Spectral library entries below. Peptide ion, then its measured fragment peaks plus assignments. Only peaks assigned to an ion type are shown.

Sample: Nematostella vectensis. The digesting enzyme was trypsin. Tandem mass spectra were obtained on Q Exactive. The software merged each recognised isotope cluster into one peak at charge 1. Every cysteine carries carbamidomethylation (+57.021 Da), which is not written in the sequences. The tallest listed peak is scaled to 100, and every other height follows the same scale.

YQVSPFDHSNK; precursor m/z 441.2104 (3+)
110.072 <13.8> = immonium H / 120.081 <70.0> = immonium F / 129.102 <35.5> = y_1-H2O / 130.086 <12.8> = y_1-NH3 / 136.076 <100.0> = immonium Y / 147.113 <22.1> = y_1 / 159.113 <14.0> = internal VS-CO / 187.107 <10.2> = internal VS / 261.159 <10.6> = y_2 / 275.103 <5.1> = b_2-NH3
292.129 <14.8> = b_2 / 348.188 <4.6> = y_3 / 391.198 <4.1> = b_3 / 413.695 <3.7> = y_7-H2O^2 / 414.190 <6.8> = y_7-NH3^2 / 485.250 <8.1> = y_4 / 600.275 <7.9> = y_5 / 747.338 <7.3> = y_6 / 844.393 <58.8> = y_7 / 931.424 <20.8> = y_8
1141.534 <8.3> = y_10-NH3
Confidence: very strong, 99%

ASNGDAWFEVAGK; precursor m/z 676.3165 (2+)
102.055 <4.7> = immonium E / 120.081 <17.1> = immonium F / 129.102 <21.3> = y_1-H2O / 130.087 <5.4> = y_1-NH3 / 131.082 <28.9> = a_2 / 147.112 <22.5> = y_1 / 159.077 <34.4> = b_2 / 159.091 <19.2> = immonium W / 171.113 <12.8> = internal VA / 172.072 <29.2> = internal NG
186.124 <4.0> = y_2-H2O / 202.082 <12.6> = internal SN / 204.134 <46.6> = y_2 / 255.108 <4.7> = b_3-H2O / 258.123 <10.5> = internal AW / 259.104 <10.0> = internal SNG / 275.171 <85.8> = y_3 / 277.118 <11.4> = internal FE / 287.098 <22.8> = internal NGD / 330.141 <5.7> = b_4
358.136 <4.0> = internal NGDA / 374.241 <47.7> = y_4 / 376.187 <12.6> = internal FEV / 427.157 <11.5> = b_5-H2O / 428.143 <15.9> = b_5-NH3 / 445.166 <13.6> = b_5 / 447.224 <4.7> = internal FEVA / 463.194 <4.4> = internal WFE / 485.274 <3.8> = y_5-H2O / 503.282 <43.1> = y_5
534.232 <4.3> = internal AWFE / 650.352 <100.0> = y_6 / 685.259 <4.0> = b_7-NH3 / 836.429 <96.2> = y_7 / 907.465 <75.5> = y_8 / 1022.490 <31.7> = y_9 / 1079.513 <58.0> = y_10 / 1193.550 <13.9> = y_11
Confidence: very strong, 99%

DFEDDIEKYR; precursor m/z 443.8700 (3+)
102.055 <11.0> = immonium E / 120.081 <60.0> = immonium F / 136.076 <14.8> = immonium Y / 175.119 <19.1> = y_1 / 201.124 <10.2> = internal DI-CO / 215.139 <3.7> = internal IE-CO / 229.116 <2.3> = internal DI / 235.108 <100.0> = a_2 / 243.134 <5.5> = internal IE / 245.092 <4.4> = b_2-H2O
263.103 <7.2> = b_2 / 289.158 <4.4> = y_4-H2O^2 / 338.182 <19.8> = y_2 / 342.092 <9.2> = internal EDD-H2O / 360.104 <10.0> = internal EDD / 461.223 <2.0> = y_7-NH3^2 / 466.277 <30.3> = y_3 / 577.307 <2.2> = y_4-H2O / 595.320 <42.9> = y_4 / 708.403 <22.6> = y_5
823.428 <35.4> = y_6 / 938.457 <48.8> = y_7 / 1049.491 <83.5> = y_8-H2O / 1067.501 <40.7> = y_8
Confidence: very strong, 99%

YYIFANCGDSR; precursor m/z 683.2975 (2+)
120.081 <27.9> = immonium F / 133.043 <15.3> = immonium C(cam) / 136.076 <85.7> = immonium Y / 175.119 <7.2> = y_1 / 233.165 <10.0> = internal IF-CO / 261.160 <6.6> = internal IF / 262.151 <37.1> = y_2 / 299.139 <100.0> = a_2 / 327.133 <73.8> = b_2 / 434.200 <5.2> = y_4
440.217 <7.2> = b_3 / 594.230 <7.1> = y_5 / 708.271 <24.0> = y_6 / 779.308 <45.0> = y_7 / 909.353 <3.5> = y_8-NH3 / 926.376 <58.2> = y_8 / 1039.460 <47.6> = y_9 / 1202.530 <4.2> = y_10
Confidence: very strong, 99%

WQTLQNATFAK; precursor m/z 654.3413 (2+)
101.072 <8.6> = immonium Q / 120.081 <24.9> = immonium F / 129.102 <100.0> = y_1-H2O / 130.086 <12.0> = y_1-NH3 / 147.113 <21.0> = y_1 / 158.093 <3.1> = internal NA-CO / 159.092 <65.8> = immonium W / 186.088 <6.9> = internal NA / 201.124 <4.9> = y_2-NH3 / 218.150 <8.2> = y_2
287.150 <3.1> = a_2 / 298.118 <35.3> = b_2-NH3 / 315.145 <26.3> = b_2 / 365.219 <9.2> = y_3 / 416.195 <7.3> = b_3 / 466.266 <6.9> = y_4 / 537.306 <7.7> = y_5 / 552.296 <8.7> = y_10-H2O^2 / 651.343 <15.3> = y_6 / 762.379 <6.0> = y_7-NH3
779.403 <16.7> = y_7 / 892.484 <11.4> = y_8 / 993.534 <60.5> = y_9 / 1104.568 <21.6> = y_10-NH3
Confidence: very strong, 99%